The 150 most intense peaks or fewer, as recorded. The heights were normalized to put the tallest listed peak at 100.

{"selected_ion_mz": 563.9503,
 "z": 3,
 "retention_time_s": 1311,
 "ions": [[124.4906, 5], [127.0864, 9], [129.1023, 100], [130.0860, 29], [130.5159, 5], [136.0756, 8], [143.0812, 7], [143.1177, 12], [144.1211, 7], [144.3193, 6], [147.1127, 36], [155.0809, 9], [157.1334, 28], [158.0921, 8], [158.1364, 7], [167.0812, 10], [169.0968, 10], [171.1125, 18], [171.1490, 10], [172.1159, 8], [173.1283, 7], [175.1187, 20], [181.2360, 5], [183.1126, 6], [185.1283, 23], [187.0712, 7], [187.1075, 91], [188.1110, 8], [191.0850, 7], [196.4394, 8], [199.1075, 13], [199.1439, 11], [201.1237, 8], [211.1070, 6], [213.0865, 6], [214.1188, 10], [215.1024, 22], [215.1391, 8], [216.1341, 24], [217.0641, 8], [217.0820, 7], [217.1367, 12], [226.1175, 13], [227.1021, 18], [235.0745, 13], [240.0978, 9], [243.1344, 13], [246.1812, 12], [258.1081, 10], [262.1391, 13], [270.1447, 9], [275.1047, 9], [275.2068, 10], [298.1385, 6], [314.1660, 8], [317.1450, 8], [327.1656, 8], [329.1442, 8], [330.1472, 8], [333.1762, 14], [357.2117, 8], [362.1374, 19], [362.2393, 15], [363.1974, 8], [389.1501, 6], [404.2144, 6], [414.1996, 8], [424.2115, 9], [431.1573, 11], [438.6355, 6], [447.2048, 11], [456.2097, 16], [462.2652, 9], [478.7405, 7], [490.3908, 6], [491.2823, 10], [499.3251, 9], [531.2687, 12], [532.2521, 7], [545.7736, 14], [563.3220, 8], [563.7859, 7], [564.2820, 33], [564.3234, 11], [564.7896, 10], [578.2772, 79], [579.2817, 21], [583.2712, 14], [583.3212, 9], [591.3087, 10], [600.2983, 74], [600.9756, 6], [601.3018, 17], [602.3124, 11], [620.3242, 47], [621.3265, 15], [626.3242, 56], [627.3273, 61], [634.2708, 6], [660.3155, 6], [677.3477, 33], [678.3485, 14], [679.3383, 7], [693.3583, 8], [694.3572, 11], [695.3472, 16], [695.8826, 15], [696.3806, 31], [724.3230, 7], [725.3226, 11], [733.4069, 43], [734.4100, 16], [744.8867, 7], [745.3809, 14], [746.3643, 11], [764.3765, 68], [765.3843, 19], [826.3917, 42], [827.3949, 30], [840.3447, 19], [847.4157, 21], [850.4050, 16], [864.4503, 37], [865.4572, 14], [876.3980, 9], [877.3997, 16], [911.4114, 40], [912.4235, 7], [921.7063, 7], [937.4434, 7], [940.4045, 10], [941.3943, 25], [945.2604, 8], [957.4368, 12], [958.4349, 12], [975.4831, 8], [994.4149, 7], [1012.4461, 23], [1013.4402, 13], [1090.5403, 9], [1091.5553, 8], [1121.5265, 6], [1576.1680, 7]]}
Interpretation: KVEQDPEMLEESKK
Chance of being right: 99%
Modifications: none; Elemental formula: C71H120N18O27S; Precursor mass error: -0.0 ppm; Explained intensity: 29%; Backbone bonds with an ion: 9 of 13; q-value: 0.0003; Taxon: Sparus aurata; Measured neutral mass: 1688.829 Da; Residues whose order the peaks leave open: K1-E3, Q4-D5, P6-E7
Fragment annotation:
- 147.1127: y1
- 275.2068: y2
- 362.2393: y3
- 491.2823: y4
- 620.3242: y5
- 733.4069: y6
- 864.4503: y7
- 1090.5403: y9
- 545.7736: y9++
- 357.2117: b3
- 600.2983: b5
- 826.3917: b7
- 957.4368: b8
- 129.1023: y1-H2O
- 130.0860: y1-NH3
- 847.4157: y7-NH3
- 424.2115: y7-NH3++
- 975.4831: y8-H2O
- 583.2712: b5-NH3
- 679.3383: b6-H2O
- 940.4045: b8-NH3
- 601.3018: b5 iso1
- 621.3265: y5 iso1
- 734.4100: y6 iso1
- 827.3949: b7 iso1
- 865.4572: y7 iso1
- 958.4349: b8 iso1

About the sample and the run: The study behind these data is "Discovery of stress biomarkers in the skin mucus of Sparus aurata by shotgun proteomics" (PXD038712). Sample source (organism): Sparus aurata. Sample conditions: material: skin mucus; treatment: hypoxia. Digested with trypsin. Measured on Q Exactive.